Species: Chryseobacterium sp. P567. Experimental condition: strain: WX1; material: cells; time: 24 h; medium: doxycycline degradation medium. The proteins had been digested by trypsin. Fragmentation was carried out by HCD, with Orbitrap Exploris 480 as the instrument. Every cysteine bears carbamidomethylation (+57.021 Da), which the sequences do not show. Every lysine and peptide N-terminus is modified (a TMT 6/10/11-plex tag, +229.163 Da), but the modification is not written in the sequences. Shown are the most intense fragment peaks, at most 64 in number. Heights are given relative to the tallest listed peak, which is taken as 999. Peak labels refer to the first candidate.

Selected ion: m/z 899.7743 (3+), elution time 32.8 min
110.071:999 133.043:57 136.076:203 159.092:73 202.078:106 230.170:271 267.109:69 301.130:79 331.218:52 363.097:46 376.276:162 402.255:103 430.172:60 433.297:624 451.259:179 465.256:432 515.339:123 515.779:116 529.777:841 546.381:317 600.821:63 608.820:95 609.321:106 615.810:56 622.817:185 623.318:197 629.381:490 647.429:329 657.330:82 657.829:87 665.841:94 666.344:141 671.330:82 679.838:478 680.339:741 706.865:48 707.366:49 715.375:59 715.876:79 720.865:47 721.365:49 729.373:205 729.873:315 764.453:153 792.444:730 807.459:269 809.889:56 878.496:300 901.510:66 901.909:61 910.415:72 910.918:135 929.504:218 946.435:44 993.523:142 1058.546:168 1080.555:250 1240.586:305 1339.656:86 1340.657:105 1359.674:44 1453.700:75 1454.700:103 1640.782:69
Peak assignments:
376.276 y1 +K
433.297 y2 +G
546.381 y3 +L
647.429 y4 +T
807.459 y5 +C
878.496 y6 +A
993.523 y7 +D
1080.555 y8 +S
1240.586 y9 +C
1339.656 y10 +V
1453.700 y11 +N
331.218 b1 +T
402.255 b2 +A
515.339 b3 +L
629.381 b4 +N
792.444 b5 +Y
929.504 b6 +H
465.256 b6^2
1058.546 b7 +E
529.777 b7^2
622.817 b8^2 +W
679.838 b9^2 +N
729.373 b10^2 +V
910.415 b13^2 +CSD
1340.657 b9-18
671.330 b9-17^2
720.865 b10-17^2
901.909 b13-17^2
764.453 a5
901.510 a6
267.109 HE internal
301.130 YH internal
363.097 CSD internal
430.172 YHE internal
110.071 immonium H
133.043 immonium C(cam)
136.076 immonium Y
159.092 immonium W
230.170 tag ion
623.318 b8^2 isotope
680.339 b9^2 isotope
721.365 b10-17^2 isotope
729.873 b10^2 isotope
910.918 b13^2 isotope
1454.700 y11 isotope
Match: TALNYHEWNVCSDACTLGK
Assignment confidence: 0.99
Not ruled out: -
Chemical formula: C111[13C]8H183N29[15N]2O36S2; Precursor error: -3.0 ppm; Matched intensity: 87%; Backbone bonds with an ion: 18 of 18; Neutral mass: 2696.301 Da; Stretches of unproven order: none